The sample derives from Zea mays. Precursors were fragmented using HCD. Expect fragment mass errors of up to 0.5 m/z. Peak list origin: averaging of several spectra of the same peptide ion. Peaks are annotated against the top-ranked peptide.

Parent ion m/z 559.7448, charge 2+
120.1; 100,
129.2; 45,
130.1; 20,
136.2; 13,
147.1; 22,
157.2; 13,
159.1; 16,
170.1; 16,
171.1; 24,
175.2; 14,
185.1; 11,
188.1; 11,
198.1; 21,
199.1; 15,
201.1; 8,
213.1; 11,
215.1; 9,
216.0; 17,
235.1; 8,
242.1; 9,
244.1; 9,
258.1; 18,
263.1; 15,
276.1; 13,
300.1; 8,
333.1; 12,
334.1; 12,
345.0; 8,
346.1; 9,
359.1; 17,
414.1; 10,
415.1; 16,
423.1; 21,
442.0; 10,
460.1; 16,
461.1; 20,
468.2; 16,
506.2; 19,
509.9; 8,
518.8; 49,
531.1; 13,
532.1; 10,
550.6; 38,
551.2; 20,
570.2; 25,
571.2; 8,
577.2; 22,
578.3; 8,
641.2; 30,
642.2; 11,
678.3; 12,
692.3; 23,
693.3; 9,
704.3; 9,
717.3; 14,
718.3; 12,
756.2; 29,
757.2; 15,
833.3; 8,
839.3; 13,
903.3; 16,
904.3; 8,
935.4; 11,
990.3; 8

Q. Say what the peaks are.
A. [(120.1, "F immonium"), (129.2, "y1-H2O"), (550.6, "prec-H2O^2+"), (641.2, "y5"), (756.2, "y6"), (570.2, "y4"), (147.1, "y1"), (423.1, "y3"), (198.1, "b2-H2O"), (461.1, "b4-NH3"), (258.1, "y2-H2O"), (216.0, "b2"), (460.1, "b4-H2O"), (903.3, "y7"), (757.2, "y6 isotope"), (276.1, "y2"), (531.1, "b5-H2O"), (678.3, "b6-H2O"), (188.1, "a2"), (642.2, "y5 isotope"), (346.1, "b3-NH3"), (571.2, "y4 isotope"), (345.0, "b3-H2O"), (904.3, "y7 isotope"), (990.3, "y8")]

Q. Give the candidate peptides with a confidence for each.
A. QSFDAFM[Oxidation]EK
Assignment confidence: 0.99

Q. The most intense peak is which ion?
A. Ion F immonium is the peak at m/z 120.1: the immonium ion of phenylalanine.